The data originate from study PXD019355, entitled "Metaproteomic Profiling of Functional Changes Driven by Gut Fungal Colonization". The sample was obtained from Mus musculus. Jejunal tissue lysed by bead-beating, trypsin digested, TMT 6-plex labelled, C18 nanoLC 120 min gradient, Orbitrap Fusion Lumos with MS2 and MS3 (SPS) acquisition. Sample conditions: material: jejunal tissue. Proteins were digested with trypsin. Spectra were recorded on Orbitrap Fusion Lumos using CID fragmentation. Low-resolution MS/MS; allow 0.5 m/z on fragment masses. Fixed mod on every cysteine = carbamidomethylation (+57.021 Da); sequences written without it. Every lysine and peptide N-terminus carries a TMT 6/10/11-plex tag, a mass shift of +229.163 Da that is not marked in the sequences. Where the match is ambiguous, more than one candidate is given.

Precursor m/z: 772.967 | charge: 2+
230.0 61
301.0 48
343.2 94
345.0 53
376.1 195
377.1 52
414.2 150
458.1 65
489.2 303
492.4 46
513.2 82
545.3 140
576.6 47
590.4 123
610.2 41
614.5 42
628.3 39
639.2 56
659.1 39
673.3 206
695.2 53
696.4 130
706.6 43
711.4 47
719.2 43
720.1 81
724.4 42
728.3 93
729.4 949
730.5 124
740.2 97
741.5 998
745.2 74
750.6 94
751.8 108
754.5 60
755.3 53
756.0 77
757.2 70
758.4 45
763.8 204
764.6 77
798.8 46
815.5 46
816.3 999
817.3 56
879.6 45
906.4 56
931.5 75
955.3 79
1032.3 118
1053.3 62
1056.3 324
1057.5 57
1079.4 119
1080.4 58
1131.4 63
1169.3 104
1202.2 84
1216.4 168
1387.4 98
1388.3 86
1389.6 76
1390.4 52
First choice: LAVTDPETIK - confident, 99%
Modifications: only the fixed ones; Chemical formula: C64[13C]8H123N13[15N]2O21; Theoretical neutral mass: 1543.9227 Da; Explained intensity: 50%; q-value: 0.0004; From protein: Cytochrome P450 3A11 (Cyp3a11, Q64459); Residues: 82-91; Species: Mus musculus; Termini: one end was not made by the enzyme; Residues the ladder does not order: none
Peaks accounted for: 343.2 is b1, 376.1 is y1, 377.1 is y1 13C, 414.2 is b2, 489.2 is y2, 513.2 is b3, 590.4 is y3, 711.4 is b5-H2O, 719.2 is y4, 729.4 is b5, 730.5 is b5 13C, 763.8 is prec-H2O²⁺, 816.3 is y5, 817.3 is y5 13C, 931.5 is y6, 955.3 is b7, 1032.3 is y7, 1056.3 is b8, 1131.4 is y8, 1169.3 is b9